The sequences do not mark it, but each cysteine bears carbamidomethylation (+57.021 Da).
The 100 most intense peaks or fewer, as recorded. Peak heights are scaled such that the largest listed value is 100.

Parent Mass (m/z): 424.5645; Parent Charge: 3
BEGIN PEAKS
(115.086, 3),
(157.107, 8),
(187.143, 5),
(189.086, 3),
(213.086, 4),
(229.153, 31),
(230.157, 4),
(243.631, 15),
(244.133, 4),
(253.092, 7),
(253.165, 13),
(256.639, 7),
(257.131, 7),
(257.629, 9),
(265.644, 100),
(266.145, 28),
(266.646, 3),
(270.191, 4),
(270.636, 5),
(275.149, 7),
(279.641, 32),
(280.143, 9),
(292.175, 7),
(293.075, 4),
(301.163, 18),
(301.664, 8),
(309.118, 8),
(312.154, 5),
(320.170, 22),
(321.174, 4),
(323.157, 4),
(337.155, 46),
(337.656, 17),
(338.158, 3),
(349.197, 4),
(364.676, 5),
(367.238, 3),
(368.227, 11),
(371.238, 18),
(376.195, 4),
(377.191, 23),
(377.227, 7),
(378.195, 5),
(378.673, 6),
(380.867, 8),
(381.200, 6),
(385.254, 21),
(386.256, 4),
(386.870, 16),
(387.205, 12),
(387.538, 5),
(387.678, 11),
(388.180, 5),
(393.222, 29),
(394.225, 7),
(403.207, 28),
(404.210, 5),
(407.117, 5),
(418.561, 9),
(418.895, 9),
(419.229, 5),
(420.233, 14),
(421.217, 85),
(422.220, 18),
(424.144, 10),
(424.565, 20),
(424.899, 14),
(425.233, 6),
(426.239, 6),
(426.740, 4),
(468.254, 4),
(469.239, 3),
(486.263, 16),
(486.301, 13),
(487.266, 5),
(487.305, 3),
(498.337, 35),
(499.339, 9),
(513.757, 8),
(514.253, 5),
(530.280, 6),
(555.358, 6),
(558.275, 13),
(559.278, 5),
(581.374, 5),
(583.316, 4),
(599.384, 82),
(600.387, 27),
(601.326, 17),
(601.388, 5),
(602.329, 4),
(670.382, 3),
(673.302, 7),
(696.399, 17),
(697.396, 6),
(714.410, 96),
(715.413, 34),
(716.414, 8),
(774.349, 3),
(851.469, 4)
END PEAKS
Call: RYTHDTIRPL (very strong)
Modifications: none; Molecular formula: C56H90N18O16; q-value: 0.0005; Source protein: Aconitase (Fjoh_1951, A5FII7); Protein positions: 730-739; Measured neutral mass: 1270.672 Da; Peptide ends: one end was not made by the enzyme; Residues whose order the peaks leave open: R1-Y2, P9-L10
Assigned peaks: y2 = 229.153; y3 = 385.254; y4 = 498.337; y5 = 599.384; y6 = 714.410; y7 = 851.469; y7++ = 426.239; b2 = 320.170; b3 = 421.217; b4 = 558.275; b4++ = 279.641; b5 = 673.302; b5++ = 337.155; b6 = 774.349; b6++ = 387.678; y3-NH3 = 368.227; y5-H2O = 581.374; y6-H2O = 696.399; y6-NH3++ = 349.197; b3-H2O = 403.207; b4-H2O++ = 270.636; b6-H2O++ = 378.673; b8-NH3++ = 513.757; a2 = 292.175; a3 = 393.222; a4 = 530.280; p-H2O+++ = 418.561; p+++ = 424.565; int(HD) = 253.092; int(IR) = 270.191; int(TIR) = 371.238; int(DTIR) = 486.263; y2 iso1 = 230.157; b4++ iso1 = 280.143; b2 iso1 = 321.174; b5++ iso1 = 337.656; b5++ iso2 = 338.158; y3 iso1 = 386.256; b6++ iso1 = 388.180; a3 iso1 = 394.225; b3-H2O iso1 = 404.210; p-H2O+++ iso1 = 418.895; p-H2O+++ iso2 = 419.229; b3 iso1 = 422.220; p+++ iso1 = 424.899; p+++ iso2 = 425.233; y7++ iso1 = 426.740; int(DTIR) iso1 = 487.266; y4 iso1 = 499.339; b4 iso1 = 559.278; y5 iso1 = 600.387; y5 iso2 = 601.388; y6-H2O iso1 = 697.396; y6 iso1 = 715.413; y6 iso2 = 716.414

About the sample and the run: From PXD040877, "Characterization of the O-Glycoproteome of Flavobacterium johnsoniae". The specimen is from Flavobacterium johnsoniae UW101. The sample: strain: UW101; material: soluble fraction; extract: SDS-PAGE gel bands, trypsin digest. Proteins were subjected to digestion with trypsin. Instrument | Orbitrap Fusion Lumos.